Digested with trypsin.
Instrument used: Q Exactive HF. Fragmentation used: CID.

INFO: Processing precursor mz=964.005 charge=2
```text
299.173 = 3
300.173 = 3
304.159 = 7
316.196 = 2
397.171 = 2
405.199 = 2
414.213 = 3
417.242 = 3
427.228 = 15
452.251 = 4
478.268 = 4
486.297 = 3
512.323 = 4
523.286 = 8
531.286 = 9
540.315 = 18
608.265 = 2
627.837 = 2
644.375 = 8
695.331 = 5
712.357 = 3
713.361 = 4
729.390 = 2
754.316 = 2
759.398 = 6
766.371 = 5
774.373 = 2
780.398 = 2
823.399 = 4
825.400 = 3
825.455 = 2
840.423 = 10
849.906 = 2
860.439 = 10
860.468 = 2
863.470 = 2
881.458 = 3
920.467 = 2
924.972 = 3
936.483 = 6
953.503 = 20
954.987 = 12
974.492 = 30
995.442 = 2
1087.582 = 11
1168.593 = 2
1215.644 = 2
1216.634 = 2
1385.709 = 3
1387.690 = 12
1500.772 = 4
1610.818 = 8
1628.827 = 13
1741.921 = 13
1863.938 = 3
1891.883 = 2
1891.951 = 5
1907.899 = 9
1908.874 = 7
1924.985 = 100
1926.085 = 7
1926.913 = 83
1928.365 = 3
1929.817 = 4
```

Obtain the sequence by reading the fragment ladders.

In neutral form, the 2+ precursor at m/z 964.005 has a mass of 1925.995 Da.

The y series goes from the C-terminus, and its starting value is water plus a proton (19.018):
y2 304.159: +285.141 = a mass that would fit E + R, or V + W
y3 417.242: +113.083 = L/I
y4 531.286: +114.044 = N
y5 644.375: +113.089 = L/I
y6 759.398: +115.023 = D
y7 860.439: +101.041 = T
y8 974.492: +114.053 = N
y9 1087.582: +113.090 = L/I
y10 1215.644: +128.062 = Q
y11 1387.690: +172.046 = D(+57.02)
y12 1500.772: +113.082 = L/I
y13 1628.827: +128.055 = Q
y14 1741.921: +113.094 = L/I
Delta (MH+ - last y): 185.08 = a mass that would fit A + N, or G + Q

The b ions, taken from the N-terminus, build up from a proton (1.007):
b(n) 299.173: +298.166 = a stretch of undetermined residues
b(n) 427.228: +128.055 = Q
b(n) 540.315: +113.087 = L/I
b(n) 712.357: +172.042 = D(+57.02)
b(n) 840.423: +128.066 = Q
b(n) 953.503: +113.080 = L/I
b(n) 1168.593: +215.090 = a mass that would fit N + T, or Q + S

The steps fix [185.08]LQLD[Carbamidomethyl]QLNTDLNL[285.141], where a mass stands for residues that they leave open. L is written for L/I.

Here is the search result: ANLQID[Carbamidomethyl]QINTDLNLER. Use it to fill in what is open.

AN weighs 185.080, for the gap of 185.08.
ER weighs 285.144, for the gap of 285.141.
The peptide's calculated mass is 1925.981 Da.

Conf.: 90%
Ions assigned: 299.173 b_3, 304.159 y_2, 417.242 y_3, 427.228 b_4, 512.323 a_5, 523.286 b_5-17, 531.286 y_4, 540.315 b_5, 644.375 y_5, 695.331 b_6-17, 712.357 b_6, 759.398 y_6, 823.399 b_7-17, 840.423 b_7, 860.439 y_7, 936.483 b_8-17, 953.503 b_8, 954.987 precursor-18^2, 974.492 y_8, 1087.582 y_9, 1168.593 b_10, 1215.644 y_10, 1387.690 y_11, 1500.772 y_12, 1610.818 y_13-18, 1628.827 y_13, 1741.921 y_14